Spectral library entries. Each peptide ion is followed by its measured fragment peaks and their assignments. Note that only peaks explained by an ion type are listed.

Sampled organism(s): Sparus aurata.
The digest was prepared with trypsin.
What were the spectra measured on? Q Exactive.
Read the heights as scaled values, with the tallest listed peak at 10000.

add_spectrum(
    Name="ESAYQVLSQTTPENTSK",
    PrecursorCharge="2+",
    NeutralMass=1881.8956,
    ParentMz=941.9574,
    peak_list=[
    (1304.660,2598,"y12"),
    (1205.592,5361,"y11"),
    (1093.514,5098,"y10 13C"),
    (1092.516,4275,"y10"),
    (877.418,1930,"y8"),
    (776.377,6084,"y7"),
    (675.326,10000,"y6"),
    (449.232,1671,"y4"),
    (433.168,2325,"b4-H2O"),
    (363.164,1467,"internal AYQ"),
    (288.117,1340,"b3"),
    (270.107,2751,"b3-H2O"),
    (199.069,1464,"b2-H2O"),
    (147.112,2313,"y1"),
    (136.075,7529,"imm Y")
]
)
Chance of being right: 99%

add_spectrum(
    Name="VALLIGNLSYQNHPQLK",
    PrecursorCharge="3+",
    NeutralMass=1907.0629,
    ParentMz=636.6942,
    peak_list=[
    (1398.702,1729,"y12"),
    (1114.559,5142,"y9"),
    (1027.533,2734,"y8"),
    (864.466,1427,"y7"),
    (756.398,4109,"y13^2+"),
    (747.885,1289,"y13-NH3^2+"),
    (736.408,1736,"y6"),
    (699.856,4763,"y12^2+"),
    (485.306,6807,"y4"),
    (397.279,1986,"b4"),
    (369.284,1356,"a4"),
    (298.211,1522,"internal ALL"),
    (285.154,3364,"internal IGN"),
    (284.196,8369,"b3"),
    (171.112,10000,"b2"),
    (147.112,6709,"y1"),
    (143.117,4883,"a2"),
    (136.075,8491,"imm Y")
]
)
Chance of being right: 99%

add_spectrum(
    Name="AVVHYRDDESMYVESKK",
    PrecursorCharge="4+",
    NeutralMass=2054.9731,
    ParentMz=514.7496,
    peak_list=[
    (1303.565,1616,"b11"),
    (1172.526,2100,"b10"),
    (1154.513,1442,"b10-H2O"),
    (825.371,883,"y13^2+"),
    (753.408,2079,"y6"),
    (652.286,2246,"b11^2+"),
    (629.289,805,"y15^3+"),
    (596.269,1170,"y14^3+"),
    (590.347,4709,"y5"),
    (586.766,10000,"b10^2+"),
    (577.761,3511,"b10-H2O^2+"),
    (543.250,2815,"b9^2+"),
    (491.279,6934,"y4"),
    (478.730,1647,"b8^2+"),
    (473.269,3179,"y4-H2O"),
    (362.237,3215,"y3"),
    (345.174,825,"internal ESK"),
    (275.206,1460,"y2"),
    (237.134,725,"internal VH"),
    (216.133,3535,"internal SK"),
    (198.122,695,"internal SK-H2O"),
    (171.112,2881,"b2"),
    (147.112,3635,"y1"),
    (143.117,4761,"a2")
]
)
Chance of being right: 99%

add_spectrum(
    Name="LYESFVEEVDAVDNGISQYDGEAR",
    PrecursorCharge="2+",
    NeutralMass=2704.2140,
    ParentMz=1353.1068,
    peak_list=[
    (2065.909,2625,"y19"),
    (1966.847,5459,"y18"),
    (1850.832,1619,"b17-NH3"),
    (1849.833,1121,"b17-H2O"),
    (1837.800,4080,"y17"),
    (1819.781,1038,"y17-H2O"),
    (1708.764,3831,"y16"),
    (1609.697,9258,"y15"),
    (1592.678,938,"y15-NH3"),
    (1494.672,5469,"y14"),
    (1423.635,4822,"y13"),
    (1324.567,10000,"y12"),
    (1282.574,1010,"b11"),
    (1209.540,6270,"y11"),
    (1095.502,3940,"y10"),
    (997.448,1364,"b8"),
    (925.393,8657,"y8"),
    (868.406,1471,"b7"),
    (838.363,1892,"y7"),
    (739.362,2070,"b6"),
    (721.352,1008,"b6-H2O"),
    (711.366,1008,"a6"),
    (710.303,2651,"y6"),
    (640.295,1348,"b5"),
    (622.283,1631,"b5-H2O"),
    (612.300,1554,"a5"),
    (547.242,2449,"y5"),
    (463.217,1132,"internal ESFV"),
    (432.218,9785,"y4"),
    (406.196,1805,"b3"),
    (380.142,1256,"internal YES"),
    (364.147,963,"internal ESF"),
    (346.138,1487,"internal ESF-H2O"),
    (334.174,1420,"internal SFV"),
    (293.112,1792,"internal YE"),
    (277.153,3091,"b2"),
    (249.158,2966,"a2"),
    (246.155,3689,"y2"),
    (235.107,1273,"internal SF"),
    (229.117,931,"internal VE")
]
)
Chance of being right: 90%

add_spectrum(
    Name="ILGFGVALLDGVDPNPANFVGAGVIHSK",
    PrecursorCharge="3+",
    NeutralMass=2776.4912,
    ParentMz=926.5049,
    peak_list=[
    (1622.827,2075,"y16"),
    (1507.796,8198,"y15"),
    (1296.701,6309,"y13"),
    (1199.645,1818,"y12"),
    (1128.606,5200,"y11"),
    (1096.080,1886,"y22^2+"),
    (1014.570,3708,"y10"),
    (867.498,5796,"y9"),
    (768.432,10000,"y8"),
    (754.400,4397,"y15^2+"),
    (658.389,4070,"b7"),
    (648.852,2491,"y13^2+"),
    (640.378,3711,"y6"),
    (630.395,2306,"a7"),
    (484.285,2183,"y4"),
    (375.201,1934,"internal LGFG"),
    (371.202,4485,"y3"),
    (361.185,2126,"internal NFV"),
    (341.217,1849,"internal GVAL"),
    (284.195,2710,"b3"),
    (283.139,2407,"internal NPA"),
    (262.117,1904,"internal NF"),
    (234.143,2188,"y2"),
    (228.133,2732,"internal GVA"),
    (227.174,3689,"b2"),
    (213.086,1718,"internal DP"),
    (212.102,5474,"internal PN"),
    (199.179,7617,"a2")
]
)
Chance of being right: 99%